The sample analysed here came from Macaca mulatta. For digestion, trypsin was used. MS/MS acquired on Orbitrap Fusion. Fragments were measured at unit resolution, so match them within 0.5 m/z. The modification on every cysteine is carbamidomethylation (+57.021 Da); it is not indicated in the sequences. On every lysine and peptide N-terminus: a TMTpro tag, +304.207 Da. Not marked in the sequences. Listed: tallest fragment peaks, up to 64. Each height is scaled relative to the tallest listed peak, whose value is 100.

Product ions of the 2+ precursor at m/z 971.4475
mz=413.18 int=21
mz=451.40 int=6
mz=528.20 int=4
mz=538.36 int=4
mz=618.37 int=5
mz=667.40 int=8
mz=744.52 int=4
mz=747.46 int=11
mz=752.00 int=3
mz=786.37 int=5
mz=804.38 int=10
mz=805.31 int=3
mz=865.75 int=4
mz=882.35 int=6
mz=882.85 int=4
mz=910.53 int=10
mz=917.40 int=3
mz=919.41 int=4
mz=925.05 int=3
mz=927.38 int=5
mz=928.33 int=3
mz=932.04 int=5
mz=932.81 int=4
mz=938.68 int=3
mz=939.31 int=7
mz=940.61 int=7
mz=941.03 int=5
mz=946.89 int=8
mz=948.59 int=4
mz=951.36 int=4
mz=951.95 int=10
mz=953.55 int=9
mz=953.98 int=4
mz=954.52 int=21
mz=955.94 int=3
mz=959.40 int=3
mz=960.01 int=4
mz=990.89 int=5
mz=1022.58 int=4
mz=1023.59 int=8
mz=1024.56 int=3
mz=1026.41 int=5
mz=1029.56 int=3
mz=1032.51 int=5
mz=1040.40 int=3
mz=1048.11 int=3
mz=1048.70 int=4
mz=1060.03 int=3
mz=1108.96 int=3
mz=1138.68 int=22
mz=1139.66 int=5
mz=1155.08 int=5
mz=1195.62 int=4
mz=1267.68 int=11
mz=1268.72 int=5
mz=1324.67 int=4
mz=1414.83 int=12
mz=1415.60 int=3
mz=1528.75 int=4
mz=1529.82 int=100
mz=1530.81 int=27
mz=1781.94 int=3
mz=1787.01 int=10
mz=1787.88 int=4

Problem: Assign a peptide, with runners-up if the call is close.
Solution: {"ALEEYLDEFDPCH": "near certain"}

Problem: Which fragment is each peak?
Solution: 1529.82 b10, 1530.81 b10 isotope, 1138.68 b7, 413.18 y3, 1414.83 b9, 1267.68 b8, 747.46 b4, 910.53 b5, 804.38 y6, 1787.01 b12, 1023.59 b6, 1139.66 b7 isotope, 618.37 b3, 786.37 y6-H2O, 1032.51 y8, 1268.72 b8 isotope, 919.41 y7, 1787.88 b12 isotope, 528.20 y4, 1324.67 y10, 1195.62 y9, 805.31 y6 isotope, 1024.56 b6 isotope

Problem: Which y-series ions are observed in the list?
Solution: y3, y4, y6, y7, y8, y9 and y10.